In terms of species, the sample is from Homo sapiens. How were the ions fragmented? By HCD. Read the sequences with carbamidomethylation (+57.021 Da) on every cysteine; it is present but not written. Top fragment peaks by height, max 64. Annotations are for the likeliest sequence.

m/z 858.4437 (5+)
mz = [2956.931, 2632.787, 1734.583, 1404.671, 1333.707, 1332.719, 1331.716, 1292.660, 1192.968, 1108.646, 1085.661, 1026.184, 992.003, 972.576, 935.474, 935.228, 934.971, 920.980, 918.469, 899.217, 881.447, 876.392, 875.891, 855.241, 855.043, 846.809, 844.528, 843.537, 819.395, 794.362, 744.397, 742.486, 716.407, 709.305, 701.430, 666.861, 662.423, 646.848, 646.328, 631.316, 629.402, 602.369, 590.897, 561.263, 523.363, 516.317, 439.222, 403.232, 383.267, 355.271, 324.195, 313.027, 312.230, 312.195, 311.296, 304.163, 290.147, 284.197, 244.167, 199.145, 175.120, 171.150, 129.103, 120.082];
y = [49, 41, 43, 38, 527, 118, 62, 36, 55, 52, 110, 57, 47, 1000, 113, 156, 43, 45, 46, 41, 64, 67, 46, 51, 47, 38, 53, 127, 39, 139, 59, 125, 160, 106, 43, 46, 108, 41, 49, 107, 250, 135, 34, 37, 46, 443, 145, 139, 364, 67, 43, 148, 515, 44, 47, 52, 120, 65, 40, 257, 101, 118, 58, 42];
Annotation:
mz,ion
972.58,y8
1333.71,b33 3+
312.23,internal VVL
516.32,y4
383.27,internal VVLA
199.15,internal VV
629.40,y5
403.23,y3
843.54,y7
742.49,y6
290.15,y2
171.15,internal VV-CO
1085.66,y9
175.12,y1
284.20,internal VLA
855.24,prec-NH3 5+ M+1
855.04,prec-NH3 5+
120.08,F immonium
Best candidate: N(+0.98)YYEKYKPRMNELEAFNMLKVVLAPCIETLILLDR
Estimated confidence: 55%
Runners-up: NYYEKYKPRMN(+0.98)ELEAFNMLKVVLAPCIETLILLDR - 15%; NYYEKYKPRMNELEAFN(+0.98)MLKVVLAPCIETLILLDR - 10%; NYYEKYKPRMNELEAFNMLKVVLAPCIETLILLDR picked at isotope +1 - 10%
Precursor neutral mass: 4287.182 Da